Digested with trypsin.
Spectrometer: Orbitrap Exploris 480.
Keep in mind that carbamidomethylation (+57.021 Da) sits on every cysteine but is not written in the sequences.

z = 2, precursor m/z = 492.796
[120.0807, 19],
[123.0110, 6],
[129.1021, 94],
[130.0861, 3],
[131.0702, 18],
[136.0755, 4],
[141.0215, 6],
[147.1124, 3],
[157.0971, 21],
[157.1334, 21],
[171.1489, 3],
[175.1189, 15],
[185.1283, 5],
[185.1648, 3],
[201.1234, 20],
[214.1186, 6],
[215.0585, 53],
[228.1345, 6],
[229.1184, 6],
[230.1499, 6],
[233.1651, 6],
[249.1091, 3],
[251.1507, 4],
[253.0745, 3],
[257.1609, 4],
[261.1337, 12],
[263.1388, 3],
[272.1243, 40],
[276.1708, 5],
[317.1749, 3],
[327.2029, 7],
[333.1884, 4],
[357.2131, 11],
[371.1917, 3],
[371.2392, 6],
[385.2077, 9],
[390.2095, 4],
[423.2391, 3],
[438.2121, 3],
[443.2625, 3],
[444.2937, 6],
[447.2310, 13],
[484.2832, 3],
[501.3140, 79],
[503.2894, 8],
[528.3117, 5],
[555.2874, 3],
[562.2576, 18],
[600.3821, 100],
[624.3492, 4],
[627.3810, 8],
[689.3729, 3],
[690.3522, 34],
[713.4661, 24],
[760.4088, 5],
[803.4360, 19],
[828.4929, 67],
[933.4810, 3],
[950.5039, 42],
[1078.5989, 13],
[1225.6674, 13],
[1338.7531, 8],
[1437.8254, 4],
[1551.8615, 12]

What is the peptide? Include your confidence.
GVDIVGAVVR
Probability correct: 0.99

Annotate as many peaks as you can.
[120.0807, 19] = unknown,
[123.0110, 6] = unknown,
[129.1021, 94] = a2,
[130.0861, 3] = unknown,
[131.0702, 18] = unknown,
[136.0755, 4] = unknown,
[141.0215, 6] = unknown,
[147.1124, 3] = unknown,
[157.0971, 21] = b2,
[157.1334, 21] = unknown,
[171.1489, 3] = unknown,
[175.1189, 15] = y1,
[185.1283, 5] = unknown,
[185.1648, 3] = unknown,
[201.1234, 20] = DI-CO internal,
[214.1186, 6] = unknown,
[215.0585, 53] = unknown,
[228.1345, 6] = VGA internal,
[229.1184, 6] = DI internal,
[230.1499, 6] = unknown,
[233.1651, 6] = unknown,
[249.1091, 3] = unknown,
[251.1507, 4] = unknown,
[253.0745, 3] = unknown,
[257.1609, 4] = y2-NH3,
[261.1337, 12] = unknown,
[263.1388, 3] = unknown,
[272.1243, 40] = b3,
[276.1708, 5] = unknown,
[317.1749, 3] = unknown,
[327.2029, 7] = VGAV internal,
[333.1884, 4] = unknown,
[357.2131, 11] = a4,
[371.1917, 3] = unknown,
[371.2392, 6] = unknown,
[385.2077, 9] = b4,
[390.2095, 4] = unknown,
[423.2391, 3] = unknown,
[438.2121, 3] = unknown,
[443.2625, 3] = unknown,
[444.2937, 6] = y4,
[447.2310, 13] = unknown,
[484.2832, 3] = unknown,
[501.3140, 79] = y5,
[503.2894, 8] = unknown,
[528.3117, 5] = unknown,
[555.2874, 3] = unknown,
[562.2576, 18] = unknown,
[600.3821, 100] = y6,
[624.3492, 4] = unknown,
[627.3810, 8] = unknown,
[689.3729, 3] = unknown,
[690.3522, 34] = unknown,
[713.4661, 24] = y7,
[760.4088, 5] = unknown,
[803.4360, 19] = unknown,
[828.4929, 67] = y8,
[933.4810, 3] = unknown,
[950.5039, 42] = unknown,
[1078.5989, 13] = unknown,
[1225.6674, 13] = unknown,
[1338.7531, 8] = unknown,
[1437.8254, 4] = unknown,
[1551.8615, 12] = unknown

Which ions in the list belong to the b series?
b2, b3 and b4.

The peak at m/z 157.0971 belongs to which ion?
m/z 157.0971, ion b2, the first 2 residues (GV), charge 1+.